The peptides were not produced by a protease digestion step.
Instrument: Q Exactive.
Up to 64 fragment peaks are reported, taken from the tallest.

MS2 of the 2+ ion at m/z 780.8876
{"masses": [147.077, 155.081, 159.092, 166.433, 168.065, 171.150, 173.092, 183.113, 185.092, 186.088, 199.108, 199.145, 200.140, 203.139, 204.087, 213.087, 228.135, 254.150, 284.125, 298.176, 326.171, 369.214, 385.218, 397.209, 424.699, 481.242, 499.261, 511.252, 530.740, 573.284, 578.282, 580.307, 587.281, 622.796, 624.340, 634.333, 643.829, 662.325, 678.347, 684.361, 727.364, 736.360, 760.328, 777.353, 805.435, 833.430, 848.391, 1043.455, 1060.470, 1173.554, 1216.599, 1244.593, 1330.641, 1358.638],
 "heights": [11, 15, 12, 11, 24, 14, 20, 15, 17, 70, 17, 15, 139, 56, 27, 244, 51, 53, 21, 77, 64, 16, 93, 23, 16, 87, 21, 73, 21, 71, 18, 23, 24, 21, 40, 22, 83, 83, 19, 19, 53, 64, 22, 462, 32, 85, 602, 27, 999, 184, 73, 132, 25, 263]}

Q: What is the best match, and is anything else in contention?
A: RLDNYDAPDIANIA (very high)

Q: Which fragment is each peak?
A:
* 203.139 = y2+
* 385.218 = b3+
* 499.261 = b4+
* 662.325 = b5+
* 777.353 = b6+
* 848.391 = b7+
* 424.699 = b7++
* 1060.470 = b9+
* 530.740 = b9++
* 1173.554 = b10+
* 587.281 = b10++
* 1244.593 = b11+
* 622.796 = b11++
* 1358.638 = b12+
* 736.360 = b13++
* 760.328 = b6-NH3+
* 727.364 = b13-H2O++
* 634.333 = a5+
* 1216.599 = a11+
* 1330.641 = a12+
* 185.092 = int(PD-CO)
* 186.088 = int(AN)
* 200.140 = int(NI-CO)
* 213.087 = int(PD)
* 228.135 = int(NI)
* 284.125 = int(DAP)
* 326.171 = int(PDI)
* 397.209 = int(APDI)
* 511.252 = int(PDIAN)

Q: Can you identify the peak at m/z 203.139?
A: m/z 203.139 is assigned as y2+, that is, the last 2 residues (IA), charge 1+.